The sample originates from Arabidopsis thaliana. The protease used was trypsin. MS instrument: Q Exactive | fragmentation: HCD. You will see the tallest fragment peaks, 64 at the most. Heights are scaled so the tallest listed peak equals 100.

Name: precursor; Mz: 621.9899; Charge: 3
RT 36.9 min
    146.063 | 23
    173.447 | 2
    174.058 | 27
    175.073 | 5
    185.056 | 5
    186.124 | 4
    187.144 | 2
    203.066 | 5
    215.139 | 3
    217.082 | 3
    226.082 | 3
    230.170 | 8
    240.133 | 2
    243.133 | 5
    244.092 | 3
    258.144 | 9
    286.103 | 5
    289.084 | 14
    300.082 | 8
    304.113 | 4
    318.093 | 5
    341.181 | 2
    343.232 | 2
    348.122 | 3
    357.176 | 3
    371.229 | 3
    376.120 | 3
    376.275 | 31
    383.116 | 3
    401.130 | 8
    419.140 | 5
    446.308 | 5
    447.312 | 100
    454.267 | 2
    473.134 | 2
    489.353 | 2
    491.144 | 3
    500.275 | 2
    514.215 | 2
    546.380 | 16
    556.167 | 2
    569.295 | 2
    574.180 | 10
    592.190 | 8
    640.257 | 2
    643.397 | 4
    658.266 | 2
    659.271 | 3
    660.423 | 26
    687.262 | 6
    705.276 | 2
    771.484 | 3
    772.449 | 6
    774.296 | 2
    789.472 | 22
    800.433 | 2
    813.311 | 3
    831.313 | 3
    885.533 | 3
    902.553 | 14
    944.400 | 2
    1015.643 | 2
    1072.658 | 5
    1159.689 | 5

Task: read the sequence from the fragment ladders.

The precursor at m/z 621.9899 with charge 3+ has a neutral mass of 1862.948 Da.

Beginning at water plus a proton (19.018), read the y ions from the C-terminus:
y1 376.275: +357.257 = K(+229.16)
y2 447.312: +71.037 = A
y3 546.380: +99.068 = V
y4 660.423: +114.043 = N
y5 789.472: +129.049 = E
y6 902.553: +113.081 = L/I
y7 1015.643: +113.090 = L/I
y8 1072.658: +57.015 = G
y9 1159.689: +87.031 = S
Going from the last y ion to the whole peptide (MH+): 704.27 = residues left unassigned

Stepping through the b ions from the N-terminus, beginning from a proton (1.007):
b1 174.058: +173.051 = M with the terminal +42.01
b2 289.084: +115.026 = D
b3 376.120: +87.036 = S
b4 491.144: +115.024 = D
b5 592.190: +101.046 = T
b6 705.276: +113.086 = L/I

Answer: the peptide is [Acetyl]-MDSDTLSGLLENVAK[TMT6plex], with calculated mass 1862.950 Da. The steps do not tell L from I, so the letters chosen there are not shown by the ladders.

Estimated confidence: 99%
Identified fragments: a1+ = 146.063, b1+ = 174.058, int DS-CO = 175.073, int DS-H2O = 185.056, int TL-CO = 187.144, int DS = 203.066, int TL = 215.139, int DT = 217.082, int EN-H2O = 226.082, intact tag = 230.170, int LSG-H2O = 240.133, int LE = 243.133, int EN = 244.092, int LSG = 258.144, int SDT-H2O = 286.103, b2+ = 289.084, int DSD-H2O = 300.082, int SDT = 304.113, int DSD = 318.093, a3+ = 348.122, int LEN = 357.176, int LSGL = 371.229, b3+ = 376.120, y1+ = 376.275, int DSDT = 419.140, y2+ = 447.312, b4-H2O+ = 473.134, b4+ = 491.144, y3+ = 546.380, b5-H2O+ = 574.180, b5+ = 592.190, y4-NH3+ = 643.397, y4+ = 660.423, b6-H2O+ = 687.262, b6+ = 705.276, y5-NH3+ = 772.449, b7-H2O+ = 774.296, y5+ = 789.472, b8-H2O+ = 831.313, y6-NH3+ = 885.533, y6+ = 902.553, b9-H2O+ = 944.400, y7+ = 1015.643, y8+ = 1072.658, y9+ = 1159.689